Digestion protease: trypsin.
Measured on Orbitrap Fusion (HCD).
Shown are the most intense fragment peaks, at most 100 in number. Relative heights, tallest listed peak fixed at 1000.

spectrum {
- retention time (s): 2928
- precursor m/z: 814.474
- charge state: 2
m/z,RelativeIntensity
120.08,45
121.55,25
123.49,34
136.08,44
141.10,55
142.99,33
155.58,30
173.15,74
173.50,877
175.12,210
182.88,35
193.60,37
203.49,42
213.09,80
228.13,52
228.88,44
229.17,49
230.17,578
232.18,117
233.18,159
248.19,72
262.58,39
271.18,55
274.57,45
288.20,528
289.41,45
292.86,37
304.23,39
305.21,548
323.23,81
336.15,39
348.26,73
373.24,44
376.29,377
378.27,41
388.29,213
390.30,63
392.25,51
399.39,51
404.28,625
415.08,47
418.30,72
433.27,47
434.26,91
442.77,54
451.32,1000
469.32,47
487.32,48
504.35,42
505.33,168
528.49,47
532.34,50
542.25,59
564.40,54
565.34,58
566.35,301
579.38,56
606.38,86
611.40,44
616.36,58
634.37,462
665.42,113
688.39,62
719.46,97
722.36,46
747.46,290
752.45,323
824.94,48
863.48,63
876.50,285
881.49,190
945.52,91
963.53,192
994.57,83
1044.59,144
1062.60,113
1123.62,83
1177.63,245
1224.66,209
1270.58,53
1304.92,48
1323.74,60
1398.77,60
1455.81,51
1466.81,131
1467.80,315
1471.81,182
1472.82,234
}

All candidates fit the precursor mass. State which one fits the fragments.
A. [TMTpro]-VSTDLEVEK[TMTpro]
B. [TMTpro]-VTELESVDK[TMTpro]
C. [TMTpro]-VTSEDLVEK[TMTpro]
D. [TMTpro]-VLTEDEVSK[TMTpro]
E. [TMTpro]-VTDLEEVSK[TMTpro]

Candidate B: [TMTpro]-VTELESVDK[TMTpro].

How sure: very strong
What each peak is: y1 at 451.32, b1 at 404.28, whole tag at 305.21, b3 at 634.37, a1 at 376.29, y4 at 752.45, y2 at 566.35, b4 at 747.46, b5 at 876.50, b8 at 1177.63, y8 at 1224.66, b6 at 963.53, y5 at 881.49, b2 at 505.33, b7-H2O at 1044.59, y3 at 665.42, b7 at 1062.60, a4 at 719.46, b6-H2O at 945.52, a3 at 606.38, y6 at 994.57, y7 at 1123.62, y5-H2O at 863.48, b3-H2O at 616.36, b2-H2O at 487.32